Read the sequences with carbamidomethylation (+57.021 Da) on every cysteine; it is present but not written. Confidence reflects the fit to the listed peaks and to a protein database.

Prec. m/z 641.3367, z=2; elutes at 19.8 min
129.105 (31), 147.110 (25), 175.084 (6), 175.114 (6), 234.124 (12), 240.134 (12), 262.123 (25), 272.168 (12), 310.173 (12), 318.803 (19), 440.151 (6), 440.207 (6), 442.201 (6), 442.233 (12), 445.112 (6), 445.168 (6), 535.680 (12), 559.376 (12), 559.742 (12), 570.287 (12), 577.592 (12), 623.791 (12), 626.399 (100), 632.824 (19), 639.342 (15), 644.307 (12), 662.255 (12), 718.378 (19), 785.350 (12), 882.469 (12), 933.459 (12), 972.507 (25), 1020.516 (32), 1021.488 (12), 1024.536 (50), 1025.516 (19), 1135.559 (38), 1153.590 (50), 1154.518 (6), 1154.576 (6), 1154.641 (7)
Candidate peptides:
* KEAAESTLAAYK [0.90]
Molecular formula: C56H92N14O20
Share of listed intensity explained: 35%
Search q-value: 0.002
Order not fixed by the main ion series: E5-A10
Fragment assignments: y2 at 310.173 | y8 at 882.469 | y10 at 1024.536 | y11 at 1153.590 | b10 at 972.507 | b11 at 1135.559 | y1-H2O at 129.105 | b2-H2O at 240.134 | b9-H2O++ at 442.233 | precursor-NH3++ at 632.824

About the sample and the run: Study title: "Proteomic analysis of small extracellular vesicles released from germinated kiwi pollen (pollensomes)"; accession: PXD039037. In terms of species, the sample is from Actinidia chinensis. Sample details: material: extracellular vesicles from pollen; treatment: germinated pollen; medium: germination medium (10% sucrose, boric acid, calcium nitrate). Digestion of the proteins employed trypsin. Measured on TripleTOF 6600.